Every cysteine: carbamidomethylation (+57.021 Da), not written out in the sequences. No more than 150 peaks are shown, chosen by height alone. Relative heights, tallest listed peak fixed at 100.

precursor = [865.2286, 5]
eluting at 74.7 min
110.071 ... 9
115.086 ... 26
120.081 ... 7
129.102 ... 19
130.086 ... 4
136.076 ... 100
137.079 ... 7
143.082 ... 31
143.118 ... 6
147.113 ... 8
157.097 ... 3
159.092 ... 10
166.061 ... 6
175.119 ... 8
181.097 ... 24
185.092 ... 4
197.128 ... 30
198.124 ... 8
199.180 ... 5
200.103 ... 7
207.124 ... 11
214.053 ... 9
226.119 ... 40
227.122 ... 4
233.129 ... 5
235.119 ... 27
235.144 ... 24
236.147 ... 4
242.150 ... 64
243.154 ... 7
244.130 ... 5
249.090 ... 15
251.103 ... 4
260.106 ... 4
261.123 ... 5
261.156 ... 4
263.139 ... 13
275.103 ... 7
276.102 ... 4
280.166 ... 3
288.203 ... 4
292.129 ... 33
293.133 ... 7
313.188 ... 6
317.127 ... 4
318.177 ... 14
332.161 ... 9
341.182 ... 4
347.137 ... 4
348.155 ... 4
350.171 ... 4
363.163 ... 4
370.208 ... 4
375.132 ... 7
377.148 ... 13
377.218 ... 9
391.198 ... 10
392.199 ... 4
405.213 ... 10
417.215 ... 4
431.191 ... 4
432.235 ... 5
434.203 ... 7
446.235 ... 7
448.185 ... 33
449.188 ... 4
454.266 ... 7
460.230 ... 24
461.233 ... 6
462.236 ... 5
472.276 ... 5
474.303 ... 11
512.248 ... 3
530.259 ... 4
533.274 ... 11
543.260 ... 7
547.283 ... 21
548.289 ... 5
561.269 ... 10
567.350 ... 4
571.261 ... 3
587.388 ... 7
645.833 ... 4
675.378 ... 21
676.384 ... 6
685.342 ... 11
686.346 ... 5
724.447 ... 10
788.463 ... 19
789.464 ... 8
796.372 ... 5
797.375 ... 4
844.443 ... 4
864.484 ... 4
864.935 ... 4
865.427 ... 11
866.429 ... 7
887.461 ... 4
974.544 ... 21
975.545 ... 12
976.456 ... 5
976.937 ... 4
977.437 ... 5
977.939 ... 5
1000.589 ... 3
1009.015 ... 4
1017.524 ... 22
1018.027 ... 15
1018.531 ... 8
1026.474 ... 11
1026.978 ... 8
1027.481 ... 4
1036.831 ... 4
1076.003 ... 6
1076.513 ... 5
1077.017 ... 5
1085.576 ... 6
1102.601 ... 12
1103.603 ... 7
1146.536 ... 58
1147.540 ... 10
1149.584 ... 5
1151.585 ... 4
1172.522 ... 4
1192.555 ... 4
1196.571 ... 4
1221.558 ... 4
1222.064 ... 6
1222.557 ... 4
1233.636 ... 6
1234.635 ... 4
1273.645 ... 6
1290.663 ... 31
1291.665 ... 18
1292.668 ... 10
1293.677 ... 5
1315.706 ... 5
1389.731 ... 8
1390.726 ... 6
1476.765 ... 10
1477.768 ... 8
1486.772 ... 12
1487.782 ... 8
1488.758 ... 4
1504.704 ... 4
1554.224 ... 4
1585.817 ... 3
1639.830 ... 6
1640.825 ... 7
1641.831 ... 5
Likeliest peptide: AAVYQPQPHPQPPPYGHCVTDSGVVYSVGMQWLKTQGNK, 90%
Modified residues: only the fixed ones; Mass error: +5.3 ppm; Intensity explained: 47%; Bond coverage: 18 of 38; Source protein: Fibronectin (FN1, P02751); Location: 291-329; Neutral mass: 4321.107 Da
Fragment matches: imm H at 110.071, a(2) at 115.086, y(1)-H2O at 129.102, y(1)-NH3 at 130.086, imm Y at 136.076, imm Y isotope at 137.079, b(2) at 143.082, y(1) at 147.113, imm W at 159.092, b(3) at 242.150, b(3) isotope at 243.154, y(2)-NH3 at 244.130, y(2) at 261.156, GMQ internal at 317.127, y(3) at 318.177, VYS-H2O internal at 332.161, VYS internal at 350.171, a(4) at 377.218, VYQ internal at 391.198, VYQ internal isotope at 392.199, b(4) at 405.213, y(4) at 446.235, PQPH internal at 460.230, PQPH internal isotope at 461.233, AVYQ internal at 462.236, PPPYG internal at 512.248, y(5)-NH3 at 530.259, b(5) at 533.274, y(5) at 547.283, y(5) isotope at 548.289, y(11)²⁺ at 645.833, y(6) at 675.378, y(6) isotope at 676.384, PQPHPQ internal at 685.342, PQPHPQ internal isotope at 686.346, y(7) at 788.463, y(7) isotope at 789.464, y(8) at 974.544, y(8) isotope at 975.545, y(9)-NH3 at 1085.576, y(9) at 1102.601, y(9) isotope at 1103.603, y(10) at 1233.636, y(10) isotope at 1234.635, y(11)-NH3 at 1273.645, y(11) at 1290.663, y(11) isotope at 1291.665, y(11) 2nd isotope at 1292.668, y(11) 3rd isotope at 1293.677, y(12) at 1389.731, y(12) isotope at 1390.726, y(13) at 1476.765, y(13) isotope at 1477.768, y(14) at 1639.830, y(14) isotope at 1640.825, y(14) 2nd isotope at 1641.831

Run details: Sampled organism(s): Homo sapiens. Experimental condition: clinical group: histologically normal; time: adult; material: rectum; extract: basic reversed-phase peptide fractionation; method: basic reversed-phase fractionation, LTQ Orbitrap Elite; fraction: 02. The enzyme used for digestion was trypsin. The technique used to fragment the peptides was HCD.